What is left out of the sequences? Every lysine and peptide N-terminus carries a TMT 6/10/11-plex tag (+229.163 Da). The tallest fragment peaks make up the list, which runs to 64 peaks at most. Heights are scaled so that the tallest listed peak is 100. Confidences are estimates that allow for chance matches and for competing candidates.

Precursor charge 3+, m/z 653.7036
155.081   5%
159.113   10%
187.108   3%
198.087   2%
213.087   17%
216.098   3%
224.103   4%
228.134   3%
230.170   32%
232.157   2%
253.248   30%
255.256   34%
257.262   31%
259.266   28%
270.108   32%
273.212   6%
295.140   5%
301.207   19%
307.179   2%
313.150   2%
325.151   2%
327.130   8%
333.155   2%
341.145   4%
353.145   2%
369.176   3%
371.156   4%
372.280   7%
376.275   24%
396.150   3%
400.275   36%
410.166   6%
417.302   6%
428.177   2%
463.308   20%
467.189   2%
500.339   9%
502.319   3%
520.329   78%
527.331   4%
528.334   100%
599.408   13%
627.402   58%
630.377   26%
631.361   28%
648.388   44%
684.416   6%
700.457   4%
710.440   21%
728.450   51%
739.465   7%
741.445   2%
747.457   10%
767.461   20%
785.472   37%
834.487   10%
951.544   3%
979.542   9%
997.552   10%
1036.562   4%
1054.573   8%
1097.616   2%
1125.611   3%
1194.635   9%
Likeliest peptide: AVQVTGPDGASVQGSK (confidence 0.99)
Modified residues: only the fixed ones; Molecular formula: C78[13C]8H145N21[15N]2O28; Share of listed intensity explained: 81%; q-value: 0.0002; Protein: Uncharacterized protein (KIW84_073946, A0A9D4VQJ5); Taxon: Pisum sativum
Assigned peaks: internal GP (155.08); internal SV-CO (159.11); internal SV (187.11); internal GAS-H2O (198.09); internal PD (213.09); internal GAS (216.10); internal VQ (228.13); tag ion (230.17); y_2++ (232.16); internal GPD (270.11); a_1 (273.21); b_1 (301.21); internal GPDG (327.13); internal PDGA (341.15); internal TGPD (371.16); a_2 (372.28); y_1 (376.28); b_2 (400.28); internal PDGAS (428.18); y_2 (463.31); a_3 (500.34); y_3-H2O (502.32); y_3 (520.33); b_3 (528.33); a_4 (599.41); b_4 (627.40); y_4-H2O (630.38); y_4-NH3 (631.36); y_4 (648.39); a_5 (700.46); b_5-H2O (710.44); b_5 (728.45); y_5 (747.46); b_6-H2O (767.46); b_6 (785.47); y_6 (834.49); b_8-H2O (979.54); b_8 (997.55); b_9-H2O (1036.56); b_9 (1054.57); a_10 (1097.62); b_10 (1125.61); b_11-H2O (1194.64)

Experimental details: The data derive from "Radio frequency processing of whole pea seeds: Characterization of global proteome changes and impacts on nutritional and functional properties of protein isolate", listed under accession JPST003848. The sample was prepared from Lathyrus oleraceus subsp. oleraceus. Experimental condition: material: seed protein isolate. Protease for the digest: trypsin. Acquisition was done on Q Exactive.